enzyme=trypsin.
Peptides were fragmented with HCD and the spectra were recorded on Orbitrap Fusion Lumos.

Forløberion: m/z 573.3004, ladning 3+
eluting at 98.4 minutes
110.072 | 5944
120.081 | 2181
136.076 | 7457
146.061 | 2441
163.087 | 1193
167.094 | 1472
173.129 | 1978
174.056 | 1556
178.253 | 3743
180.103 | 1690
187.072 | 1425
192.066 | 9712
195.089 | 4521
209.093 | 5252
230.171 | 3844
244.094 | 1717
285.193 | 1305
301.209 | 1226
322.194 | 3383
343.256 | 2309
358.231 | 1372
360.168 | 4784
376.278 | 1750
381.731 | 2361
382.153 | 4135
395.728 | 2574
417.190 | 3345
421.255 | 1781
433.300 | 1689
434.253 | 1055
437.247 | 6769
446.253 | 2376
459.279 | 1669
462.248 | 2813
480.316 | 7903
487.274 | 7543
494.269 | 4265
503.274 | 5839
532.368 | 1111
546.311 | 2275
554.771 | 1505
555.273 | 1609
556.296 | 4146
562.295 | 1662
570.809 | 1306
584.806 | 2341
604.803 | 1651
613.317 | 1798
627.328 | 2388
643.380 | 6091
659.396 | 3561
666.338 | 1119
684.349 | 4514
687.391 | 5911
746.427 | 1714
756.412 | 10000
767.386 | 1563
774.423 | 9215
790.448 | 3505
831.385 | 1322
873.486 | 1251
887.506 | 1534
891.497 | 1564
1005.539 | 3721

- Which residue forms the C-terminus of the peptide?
  Phenylalanine (F).

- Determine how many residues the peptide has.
  15 residues in total.

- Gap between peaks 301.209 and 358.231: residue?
  The residue matching the gap of 57.022 is glycine (G), residue mass 57.021.

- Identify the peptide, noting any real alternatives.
  (tmt)-AGESLSLM(ox)GPLGHGF
Estimated probability: 99%

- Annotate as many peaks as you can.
  Imm-H = 110.072; Imm-F = 120.081; whole tag = 230.171; b1 = 301.209; b2 = 358.231; y3 = 360.168; y4 = 417.190; a3 = 459.279; internal PLGHG = 462.248; b3 = 487.274; b4-H2O = 556.296; y6 = 627.328; a5 = 659.396; y7 = 684.349; b5 = 687.391; a6 = 746.427; b6-H2O = 756.412; y8-CH4SO = 767.386; b6 = 774.423; y8 = 831.385; b7 = 887.506